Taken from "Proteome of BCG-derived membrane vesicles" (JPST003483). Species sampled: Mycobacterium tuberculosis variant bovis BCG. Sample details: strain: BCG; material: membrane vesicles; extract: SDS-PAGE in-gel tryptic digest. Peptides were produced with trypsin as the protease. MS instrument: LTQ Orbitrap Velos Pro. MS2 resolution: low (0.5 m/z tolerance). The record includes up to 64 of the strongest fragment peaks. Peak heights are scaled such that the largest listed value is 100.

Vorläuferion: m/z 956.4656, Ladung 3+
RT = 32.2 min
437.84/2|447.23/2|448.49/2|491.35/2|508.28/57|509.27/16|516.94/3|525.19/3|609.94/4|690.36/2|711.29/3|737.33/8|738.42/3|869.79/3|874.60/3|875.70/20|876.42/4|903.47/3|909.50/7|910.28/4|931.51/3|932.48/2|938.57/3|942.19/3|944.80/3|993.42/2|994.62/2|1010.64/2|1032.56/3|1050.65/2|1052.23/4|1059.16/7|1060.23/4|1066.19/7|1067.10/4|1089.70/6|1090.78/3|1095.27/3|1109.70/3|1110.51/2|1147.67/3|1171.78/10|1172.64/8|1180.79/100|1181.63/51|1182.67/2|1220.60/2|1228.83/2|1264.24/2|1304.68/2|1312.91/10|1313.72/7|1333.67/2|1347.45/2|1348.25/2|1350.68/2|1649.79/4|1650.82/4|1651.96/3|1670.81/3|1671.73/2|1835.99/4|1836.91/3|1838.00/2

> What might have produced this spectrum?
AATPAYDFRPFIIADADTGHGGDPHVR
Assignment confidence: 0.99

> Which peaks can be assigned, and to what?
m/z 437.84: y8 2+
m/z 508.28: y4
m/z 509.27: y4 13C
m/z 516.94: y10 2+
m/z 609.94: y12 2+
m/z 690.36: b7
m/z 737.33: y7
m/z 738.42: y7 13C
m/z 874.60: y8
m/z 875.70: y24 3+
m/z 931.51: y9
m/z 932.48: y9 13C
m/z 993.42: b9
m/z 1032.56: y10
m/z 1066.19: b20 2+
m/z 1089.70: y20 2+
m/z 1171.78: b23-H2O 2+
m/z 1180.79: b23 2+
m/z 1312.91: y24 2+
m/z 1347.45: b26 2+
m/z 1350.68: b12
m/z 1649.79: b15
m/z 1650.82: b15 13C
m/z 1835.99: b17
m/z 1836.91: b17 13C